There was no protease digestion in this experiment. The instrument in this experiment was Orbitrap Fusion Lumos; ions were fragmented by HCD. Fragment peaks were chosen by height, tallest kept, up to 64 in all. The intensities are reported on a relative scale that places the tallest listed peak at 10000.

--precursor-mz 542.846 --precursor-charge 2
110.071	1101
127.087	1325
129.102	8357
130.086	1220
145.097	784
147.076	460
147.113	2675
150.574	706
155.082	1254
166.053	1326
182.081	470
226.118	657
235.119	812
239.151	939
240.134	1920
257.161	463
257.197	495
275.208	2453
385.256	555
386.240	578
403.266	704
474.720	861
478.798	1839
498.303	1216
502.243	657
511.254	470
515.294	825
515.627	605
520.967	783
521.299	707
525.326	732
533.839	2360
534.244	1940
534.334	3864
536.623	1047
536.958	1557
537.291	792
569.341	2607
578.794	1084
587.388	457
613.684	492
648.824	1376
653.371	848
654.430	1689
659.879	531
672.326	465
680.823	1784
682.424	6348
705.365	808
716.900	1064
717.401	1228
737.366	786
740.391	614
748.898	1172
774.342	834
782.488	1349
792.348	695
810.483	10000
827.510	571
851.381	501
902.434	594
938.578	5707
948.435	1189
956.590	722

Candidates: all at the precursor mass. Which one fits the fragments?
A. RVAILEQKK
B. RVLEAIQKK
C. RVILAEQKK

Option B: RVLEAIQKK. Matched b and y ions per candidate: 6 for A, 9 for B and 6 for C.

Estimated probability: 0.99
Interpreted peaks: 147.113 y1, 275.208 y2, 403.266 y3, 587.388 y5, 498.303 b4, 569.341 b5, 682.424 b6, 810.483 b7, 938.578 b8, 129.102 y1-H2O, 130.086 y1-NH3, 257.197 y2-H2O, 385.256 y3-H2O, 386.240 y3-NH3, 239.151 b2-NH3, 654.430 a6, 782.488 a7, 533.839 parent-H2O++, 534.334 parent-NH3++, 257.161 int(QK)